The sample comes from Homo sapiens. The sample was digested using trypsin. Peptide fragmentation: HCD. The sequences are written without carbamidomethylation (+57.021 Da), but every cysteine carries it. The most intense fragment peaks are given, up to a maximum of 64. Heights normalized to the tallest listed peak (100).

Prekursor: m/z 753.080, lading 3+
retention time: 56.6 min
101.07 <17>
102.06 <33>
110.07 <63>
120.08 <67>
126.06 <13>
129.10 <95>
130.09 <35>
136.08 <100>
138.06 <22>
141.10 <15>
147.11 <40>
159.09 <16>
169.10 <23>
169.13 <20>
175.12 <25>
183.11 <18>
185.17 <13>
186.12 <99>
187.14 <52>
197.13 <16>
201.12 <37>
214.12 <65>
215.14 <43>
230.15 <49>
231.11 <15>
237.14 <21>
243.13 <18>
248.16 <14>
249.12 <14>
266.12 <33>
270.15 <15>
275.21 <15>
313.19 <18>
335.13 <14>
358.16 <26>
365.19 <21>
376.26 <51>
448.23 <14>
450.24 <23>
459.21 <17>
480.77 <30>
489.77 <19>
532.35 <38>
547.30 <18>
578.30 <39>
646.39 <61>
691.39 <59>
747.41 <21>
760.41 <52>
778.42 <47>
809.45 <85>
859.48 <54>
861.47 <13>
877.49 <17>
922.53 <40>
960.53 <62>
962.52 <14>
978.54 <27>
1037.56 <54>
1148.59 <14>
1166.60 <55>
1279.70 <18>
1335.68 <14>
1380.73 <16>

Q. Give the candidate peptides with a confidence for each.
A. NVVHQLSVTLEDLYNGVTKK (prob. 99%)

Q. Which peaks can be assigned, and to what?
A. [(147.11, "y1"), (275.21, "y2"), (376.26, "y3"), (532.35, "y5"), (646.39, "y6"), (809.45, "y7"), (922.53, "y8"), (1037.56, "y9"), (1166.60, "y10"), (1279.70, "y11"), (1380.73, "y12"), (214.12, "b2"), (313.19, "b3"), (450.24, "b4"), (578.30, "b5"), (691.39, "b6"), (778.42, "b7"), (877.49, "b8"), (978.54, "b9"), (489.77, "b9++"), (1335.68, "b12"), (129.10, "y1-H2O"), (130.09, "y1-NH3"), (1148.59, "y10-H2O"), (760.41, "b7-H2O"), (859.48, "b8-H2O"), (960.53, "b9-H2O"), (480.77, "b9-H2O++"), (186.12, "a2"), (183.11, "int LS-H2O"), (187.14, "int TL-CO"), (197.13, "int TL-H2O"), (201.12, "int LS"), (215.14, "int TL"), (230.15, "int TK"), (237.14, "int VH"), (243.13, "int LE"), (266.12, "int HQ"), (335.13, "int YNG"), (358.16, "int LED"), (459.21, "int TLED"), (101.07, "imm. Q"), (102.06, "imm. E"), (110.07, "imm. H"), (136.08, "imm. Y")]